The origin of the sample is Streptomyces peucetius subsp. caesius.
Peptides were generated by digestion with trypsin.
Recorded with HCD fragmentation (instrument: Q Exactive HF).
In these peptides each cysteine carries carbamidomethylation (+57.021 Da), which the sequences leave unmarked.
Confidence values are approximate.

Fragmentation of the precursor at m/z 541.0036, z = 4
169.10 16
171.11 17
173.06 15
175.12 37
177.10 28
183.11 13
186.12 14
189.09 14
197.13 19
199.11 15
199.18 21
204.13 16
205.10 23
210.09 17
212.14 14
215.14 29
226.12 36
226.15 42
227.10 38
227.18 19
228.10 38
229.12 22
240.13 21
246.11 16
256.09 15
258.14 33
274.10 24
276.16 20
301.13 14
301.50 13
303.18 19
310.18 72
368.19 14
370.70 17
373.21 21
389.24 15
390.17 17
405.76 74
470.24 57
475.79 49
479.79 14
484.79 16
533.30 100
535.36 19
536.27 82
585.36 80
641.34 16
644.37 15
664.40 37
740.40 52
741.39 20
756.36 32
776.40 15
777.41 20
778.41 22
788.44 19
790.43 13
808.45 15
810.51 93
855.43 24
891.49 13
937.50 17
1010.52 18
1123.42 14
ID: FGSEQYHEYEINKPEYK - very likely
Modifications: none | Formula: C99H137N23O32 | Intensity explained: 14% | Backbone bonds with an ion: 5 of 16 | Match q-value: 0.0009 | Stretches of unproven order: F1-G2, S3-E10, N12-K13, P14-E15, Y16-K17
Explained peaks:
169.10 16 ?
171.11 17 ?
173.06 15 ?
175.12 37 ?
177.10 28 a2
183.11 13 ?
186.12 14 ?
189.09 14 ?
197.13 19 ?
199.11 15 ?
199.18 21 ?
204.13 16 ?
205.10 23 b2
210.09 17 ?
212.14 14 ?
215.14 29 ?
226.12 36 ?
226.15 42 ?
227.10 38 ?
227.18 19 ?
228.10 38 ?
229.12 22 ?
240.13 21 ?
246.11 16 ?
256.09 15 ?
258.14 33 ?
274.10 24 ?
276.16 20 ?
301.13 14 ?
301.50 13 ?
303.18 19 ?
310.18 72 y2
368.19 14 ?
370.70 17 ?
373.21 21 ?
389.24 15 ?
390.17 17 ?
405.76 74 ?
470.24 57 ?
475.79 49 ?
479.79 14 ?
484.79 16 ?
533.30 100 ?
535.36 19 ?
536.27 82 y4
585.36 80 ?
641.34 16 ?
644.37 15 ?
664.40 37 ?
740.40 52 ?
741.39 20 ?
756.36 32 ?
776.40 15 ?
777.41 20 ?
778.41 22 y6
788.44 19 ?
790.43 13 ?
808.45 15 ?
810.51 93 ?
855.43 24 ?
891.49 13 y7
937.50 17 ?
1010.52 18 ?
1123.42 14 ?